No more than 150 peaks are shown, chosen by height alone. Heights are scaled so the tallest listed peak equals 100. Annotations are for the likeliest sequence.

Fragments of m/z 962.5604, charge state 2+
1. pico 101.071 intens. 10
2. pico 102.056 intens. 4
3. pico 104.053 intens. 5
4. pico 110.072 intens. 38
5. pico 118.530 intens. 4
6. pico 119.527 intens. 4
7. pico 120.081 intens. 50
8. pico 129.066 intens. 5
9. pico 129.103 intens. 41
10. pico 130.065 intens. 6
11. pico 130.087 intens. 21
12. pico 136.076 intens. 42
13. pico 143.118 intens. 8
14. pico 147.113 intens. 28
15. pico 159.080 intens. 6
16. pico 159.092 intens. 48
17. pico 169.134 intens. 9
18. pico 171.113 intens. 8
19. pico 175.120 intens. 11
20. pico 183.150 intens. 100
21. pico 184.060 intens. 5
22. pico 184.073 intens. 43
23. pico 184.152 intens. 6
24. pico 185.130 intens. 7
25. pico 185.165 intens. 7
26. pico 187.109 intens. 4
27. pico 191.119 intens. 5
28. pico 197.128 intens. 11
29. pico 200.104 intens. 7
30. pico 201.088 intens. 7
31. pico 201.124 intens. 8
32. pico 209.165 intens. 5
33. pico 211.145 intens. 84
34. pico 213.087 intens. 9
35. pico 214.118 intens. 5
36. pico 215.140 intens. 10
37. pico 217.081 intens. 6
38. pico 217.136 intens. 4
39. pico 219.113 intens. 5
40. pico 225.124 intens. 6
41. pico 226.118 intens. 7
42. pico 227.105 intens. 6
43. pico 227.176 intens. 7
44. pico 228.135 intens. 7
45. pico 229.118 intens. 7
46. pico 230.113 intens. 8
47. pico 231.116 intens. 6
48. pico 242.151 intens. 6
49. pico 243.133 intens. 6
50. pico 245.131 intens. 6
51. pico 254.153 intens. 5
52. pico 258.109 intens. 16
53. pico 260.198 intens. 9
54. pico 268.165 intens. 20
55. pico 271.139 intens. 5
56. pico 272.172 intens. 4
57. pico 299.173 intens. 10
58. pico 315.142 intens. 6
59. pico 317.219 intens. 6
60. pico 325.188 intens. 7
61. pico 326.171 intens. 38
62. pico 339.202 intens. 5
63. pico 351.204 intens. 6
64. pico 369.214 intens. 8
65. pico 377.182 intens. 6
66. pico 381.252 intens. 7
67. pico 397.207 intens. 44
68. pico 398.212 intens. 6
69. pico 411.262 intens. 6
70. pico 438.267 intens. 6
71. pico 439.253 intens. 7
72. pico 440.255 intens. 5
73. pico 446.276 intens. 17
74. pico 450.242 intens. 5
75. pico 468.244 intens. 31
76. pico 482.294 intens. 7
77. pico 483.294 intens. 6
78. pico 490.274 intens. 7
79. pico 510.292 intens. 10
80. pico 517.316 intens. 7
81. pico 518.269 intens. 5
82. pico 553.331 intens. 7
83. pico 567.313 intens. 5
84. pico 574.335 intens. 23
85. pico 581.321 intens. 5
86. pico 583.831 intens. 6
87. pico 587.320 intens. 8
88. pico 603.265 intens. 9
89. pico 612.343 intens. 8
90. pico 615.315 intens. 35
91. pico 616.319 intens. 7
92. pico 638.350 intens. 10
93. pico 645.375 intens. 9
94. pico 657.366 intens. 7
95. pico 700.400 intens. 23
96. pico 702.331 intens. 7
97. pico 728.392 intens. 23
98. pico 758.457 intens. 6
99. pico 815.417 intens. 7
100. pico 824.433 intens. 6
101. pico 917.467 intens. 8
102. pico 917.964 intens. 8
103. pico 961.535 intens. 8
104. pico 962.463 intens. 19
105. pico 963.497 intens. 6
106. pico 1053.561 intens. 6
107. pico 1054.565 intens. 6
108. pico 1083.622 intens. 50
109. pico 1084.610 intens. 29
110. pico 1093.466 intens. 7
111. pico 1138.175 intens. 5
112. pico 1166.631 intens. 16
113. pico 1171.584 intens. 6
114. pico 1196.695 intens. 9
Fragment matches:
- y1 +K, 147.113
- y2 +I, 260.198
- y3 +W, 446.276
- y4 +A, 517.316
- y5 +G, 574.335
- y6 +A, 645.375
- y7 +L, 758.457
- y10 +PDL, 1083.622
- y11 +L, 1196.695
- b2 +IP, 211.145
- b4 +IG, 381.252
- b5 +E, 510.292
- b6 +A, 581.321
- b7 +F, 728.392
- b10 +LPD, 1053.561
- b11 +L, 1166.631
- y1-H2O, 129.103
- y1-NH3, 130.087
- a2, 183.150
- a5, 482.294
- a6, 553.331
- a7, 700.400
- internal AGA, 200.104
- internal LAG, 242.151
- internal GEA, 258.109
- internal PIG, 268.165
- internal LPD, 326.171
- internal PIGE, 397.207
- internal LPDL, 439.253
- internal PIGEA, 468.244
- internal PDLLAG, 567.313
- internal PIGEAF, 615.315
- imm(E), 102.056
- imm(F), 120.081
- imm(W), 159.092
- a2 M+1, 184.152
- internal PIGE M+1, 398.212
- internal PIGEAF M+1, 616.319
- b10 M+1, 1054.565
Hits:
* IPIGEAFLPDLLAGAWIK | fairly high
Chemical formula: C94H146N20O23 | Bonds covered: 14 of 17 | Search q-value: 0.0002 | Protein's organism: Neurospora crassa | Neutral mass: 1923.106 Da

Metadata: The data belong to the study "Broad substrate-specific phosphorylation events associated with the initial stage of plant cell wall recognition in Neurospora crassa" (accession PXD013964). Taxon: Neurospora crassa. The sample: strain: FGSC 2489; genotype: wild type; medium: Vogel's salts, pre-grown on 2% sucrose; treatment: cellobiose; dose: 0.5%; time: 2 minute. Proteins were cut into peptides with trypsin. Acquisition was done on Q Exactive.